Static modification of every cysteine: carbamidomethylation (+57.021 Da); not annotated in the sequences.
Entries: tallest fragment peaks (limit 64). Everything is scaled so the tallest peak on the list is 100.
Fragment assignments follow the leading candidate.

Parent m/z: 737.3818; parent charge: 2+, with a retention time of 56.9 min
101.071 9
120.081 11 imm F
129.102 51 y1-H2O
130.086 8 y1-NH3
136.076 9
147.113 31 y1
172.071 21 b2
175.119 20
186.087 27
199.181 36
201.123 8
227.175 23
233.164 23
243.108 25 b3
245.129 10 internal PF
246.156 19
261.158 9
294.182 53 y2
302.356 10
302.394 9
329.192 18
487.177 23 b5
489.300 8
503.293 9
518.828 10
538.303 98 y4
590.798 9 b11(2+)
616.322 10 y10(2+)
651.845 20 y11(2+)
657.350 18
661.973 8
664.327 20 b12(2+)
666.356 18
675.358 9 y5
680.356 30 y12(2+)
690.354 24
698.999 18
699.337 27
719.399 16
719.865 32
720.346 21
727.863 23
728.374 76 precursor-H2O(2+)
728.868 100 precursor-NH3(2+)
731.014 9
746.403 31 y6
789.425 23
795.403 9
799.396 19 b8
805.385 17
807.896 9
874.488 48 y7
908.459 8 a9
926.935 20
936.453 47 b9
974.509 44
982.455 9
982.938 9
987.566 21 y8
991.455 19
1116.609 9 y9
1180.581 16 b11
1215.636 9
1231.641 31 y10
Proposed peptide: NGADEIKAHPFFK (prob. 0.90)
Modified residues: none
Formula: C68H100N18O19
Calculated mass: 1472.7412 Da
Mass error: +5.3 ppm
Share of listed intensity explained: 57%
Protein's organism: Homo sapiens
Observed mass: 1472.749 Da
Residues the ladder does not order: P10-F11

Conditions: The sample material stems from Homo sapiens. Sample conditions: material: cultured breast cancer cells; fraction: 01. Digestion enzyme: trypsin. The fragments were produced by HCD.